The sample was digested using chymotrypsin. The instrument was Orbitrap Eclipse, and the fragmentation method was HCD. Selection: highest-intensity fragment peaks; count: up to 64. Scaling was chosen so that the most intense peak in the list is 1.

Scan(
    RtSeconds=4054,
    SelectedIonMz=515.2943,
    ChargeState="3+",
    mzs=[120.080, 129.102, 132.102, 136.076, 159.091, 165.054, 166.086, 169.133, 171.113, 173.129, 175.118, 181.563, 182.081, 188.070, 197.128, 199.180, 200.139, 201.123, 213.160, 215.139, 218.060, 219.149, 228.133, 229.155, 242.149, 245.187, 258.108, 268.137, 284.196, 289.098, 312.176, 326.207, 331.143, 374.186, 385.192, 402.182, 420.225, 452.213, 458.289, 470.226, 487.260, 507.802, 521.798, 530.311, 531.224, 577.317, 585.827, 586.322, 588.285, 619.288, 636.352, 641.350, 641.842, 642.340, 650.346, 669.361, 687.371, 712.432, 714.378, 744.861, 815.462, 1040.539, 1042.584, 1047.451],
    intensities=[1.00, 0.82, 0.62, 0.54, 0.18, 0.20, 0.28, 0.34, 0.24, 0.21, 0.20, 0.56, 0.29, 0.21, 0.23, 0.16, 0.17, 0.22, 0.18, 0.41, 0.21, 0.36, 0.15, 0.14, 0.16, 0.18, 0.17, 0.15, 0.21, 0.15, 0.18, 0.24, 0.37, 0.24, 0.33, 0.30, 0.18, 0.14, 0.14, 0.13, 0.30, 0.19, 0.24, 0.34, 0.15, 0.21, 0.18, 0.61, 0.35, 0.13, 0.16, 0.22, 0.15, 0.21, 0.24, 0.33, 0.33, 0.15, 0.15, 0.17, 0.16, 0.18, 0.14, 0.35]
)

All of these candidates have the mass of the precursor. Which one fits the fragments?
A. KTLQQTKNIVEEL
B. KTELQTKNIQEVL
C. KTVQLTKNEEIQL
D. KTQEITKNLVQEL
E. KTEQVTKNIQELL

E, KTEQVTKNIQELL.

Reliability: secure
Assigned peaks:
132.102	y1
245.187	y2
487.260	b4
586.322	b5
687.371	b6
815.462	b7
1042.584	b9
521.798	b9^2+
585.827	b10^2+
650.346	b11^2+
470.226	b4-NH3
669.361	b6-H2O
577.317	b10-NH3^2+
641.350	b11-H2O^2+
641.842	b11-NH3^2+
642.340	b11-NH3^2+ isotope